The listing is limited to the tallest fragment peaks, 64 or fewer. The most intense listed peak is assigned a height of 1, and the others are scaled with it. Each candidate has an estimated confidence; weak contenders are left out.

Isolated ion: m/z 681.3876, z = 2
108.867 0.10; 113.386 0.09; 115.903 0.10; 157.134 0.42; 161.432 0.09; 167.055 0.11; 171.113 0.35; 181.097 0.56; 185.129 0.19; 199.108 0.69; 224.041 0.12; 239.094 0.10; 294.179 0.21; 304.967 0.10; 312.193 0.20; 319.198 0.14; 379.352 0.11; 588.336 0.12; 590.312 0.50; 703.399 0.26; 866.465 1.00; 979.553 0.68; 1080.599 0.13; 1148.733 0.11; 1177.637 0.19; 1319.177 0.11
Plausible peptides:
  IAPTIYLGVDTAK: 0.99
Elemental formula: C63H104N14O19; Theoretical neutral mass: 1360.7602 Da; Precursor mass error: +0.3 ppm; Protein: Petrobactin-binding protein YclQ (yclQ, P94421); Position in protein: 135-147; Protein's organism: Bacillus subtilis; Neutral mass: 1360.761 Da; Order not shown by the fragments: I1-A2, G8-D10, T11-K13
Fragment ions:
* 866.465 = y8
* 199.108 = internal PT
* 979.553 = y9
* 181.097 = internal PT-18
* 590.312 = y6
* 157.134 = a2
* 171.113 = internal LG
* 703.399 = y7
* 294.179 = internal PTI-18
* 312.193 = internal PTI
* 185.129 = b2
* 1177.637 = y11
* 319.198 = y3
* 1080.599 = y10

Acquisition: Material from Bacillus subtilis subsp. subtilis str. 168 was analysed. Conditions of this sample: strain: 168. Digestion protease: trypsin. Measured on Q Exactive.